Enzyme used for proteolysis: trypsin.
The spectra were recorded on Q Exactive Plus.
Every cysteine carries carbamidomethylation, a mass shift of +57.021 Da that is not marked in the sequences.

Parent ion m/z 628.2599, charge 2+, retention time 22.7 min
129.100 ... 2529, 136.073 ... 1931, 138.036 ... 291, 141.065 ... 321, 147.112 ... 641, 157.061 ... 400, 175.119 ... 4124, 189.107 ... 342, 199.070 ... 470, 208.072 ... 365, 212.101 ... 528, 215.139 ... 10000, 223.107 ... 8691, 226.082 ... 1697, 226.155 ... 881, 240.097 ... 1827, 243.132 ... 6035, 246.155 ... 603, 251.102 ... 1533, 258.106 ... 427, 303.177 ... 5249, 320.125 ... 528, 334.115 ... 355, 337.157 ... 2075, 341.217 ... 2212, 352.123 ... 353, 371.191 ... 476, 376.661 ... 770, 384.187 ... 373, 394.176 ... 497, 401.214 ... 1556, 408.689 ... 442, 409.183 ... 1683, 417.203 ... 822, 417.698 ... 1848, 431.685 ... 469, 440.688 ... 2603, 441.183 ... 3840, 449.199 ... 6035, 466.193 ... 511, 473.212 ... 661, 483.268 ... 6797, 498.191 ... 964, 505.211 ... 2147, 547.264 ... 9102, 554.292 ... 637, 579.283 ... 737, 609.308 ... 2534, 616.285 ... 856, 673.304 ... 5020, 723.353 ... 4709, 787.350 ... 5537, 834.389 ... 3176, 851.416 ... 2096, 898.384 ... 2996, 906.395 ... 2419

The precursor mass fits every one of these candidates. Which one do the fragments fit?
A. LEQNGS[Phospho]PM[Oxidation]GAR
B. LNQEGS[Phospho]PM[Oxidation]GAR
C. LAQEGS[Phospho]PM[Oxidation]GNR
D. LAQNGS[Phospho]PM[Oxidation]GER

Answer: A

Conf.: 0.99
Peak labels:
y1 +R	175.119
y2 +A	246.155
y3 +G	303.177
y5 +PM[Oxidation]	547.264
b2 +LE	243.132
b3 +Q	371.191
y5-CH4SO	483.268
y6-H3PO4	616.285
y7-H3PO4	673.304
y7-H3PO4++	337.157
y8-H3PO4	787.350
y8-H3PO4++	394.176
y9-H2O++	498.191
a2	215.139
int. EQ-H2O	240.097
int. EQ	258.106